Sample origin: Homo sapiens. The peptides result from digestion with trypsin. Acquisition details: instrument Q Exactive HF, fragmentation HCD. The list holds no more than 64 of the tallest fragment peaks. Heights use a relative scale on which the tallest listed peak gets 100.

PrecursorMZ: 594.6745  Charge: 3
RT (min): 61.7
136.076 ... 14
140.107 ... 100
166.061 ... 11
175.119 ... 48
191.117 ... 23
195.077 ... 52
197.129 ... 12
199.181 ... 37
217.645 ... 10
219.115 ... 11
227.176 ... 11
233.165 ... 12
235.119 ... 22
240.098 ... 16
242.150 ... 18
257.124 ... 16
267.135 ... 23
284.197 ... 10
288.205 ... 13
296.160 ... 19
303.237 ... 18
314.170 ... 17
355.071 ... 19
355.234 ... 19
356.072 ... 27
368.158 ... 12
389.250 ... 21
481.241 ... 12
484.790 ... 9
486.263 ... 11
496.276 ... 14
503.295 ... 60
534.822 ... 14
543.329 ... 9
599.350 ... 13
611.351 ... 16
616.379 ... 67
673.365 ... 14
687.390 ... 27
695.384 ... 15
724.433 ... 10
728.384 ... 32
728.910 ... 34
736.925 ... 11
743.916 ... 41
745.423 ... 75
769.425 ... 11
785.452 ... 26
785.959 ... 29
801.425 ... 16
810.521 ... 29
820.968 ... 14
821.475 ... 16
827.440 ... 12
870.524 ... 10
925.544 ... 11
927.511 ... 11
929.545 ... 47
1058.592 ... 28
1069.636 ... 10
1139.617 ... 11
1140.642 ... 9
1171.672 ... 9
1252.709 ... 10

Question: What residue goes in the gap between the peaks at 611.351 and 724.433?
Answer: Observed 113.082, residue mass 113.084, matched to leucine or isoleucine (L/I).

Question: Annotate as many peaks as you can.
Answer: y1 +R at 175.119, y2 +L at 288.205, y3 +T at 389.250, y4 +N at 503.295, y5 +L at 616.379, y6 +E at 745.423, y7 +K(+56.03) at 929.545, y8 +E at 1058.592, y9 +L at 1171.672, b2 +LI at 227.176, b3 +Q at 355.234, b5 +QQ at 611.351, b6 +L at 724.433, y4-17 at 486.263, y5-17 at 599.350, y12-18^2 at 769.425, a2 at 199.181

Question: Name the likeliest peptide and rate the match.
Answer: LIQQQLEK(+56.03)ELNTLR [highly likely, 90%]

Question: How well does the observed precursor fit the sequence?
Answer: With a calculated m/z of 594.6755, the error comes to -1.7 ppm.

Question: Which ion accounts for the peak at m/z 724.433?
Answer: The signal at m/z 724.433 is annotated b6: the first 6 residues (LIQQQL), charge 1+.

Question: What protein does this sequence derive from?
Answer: Signal recognition particle receptor subunit beta (SRPRB, Q9Y5M8), residues 192 to 205.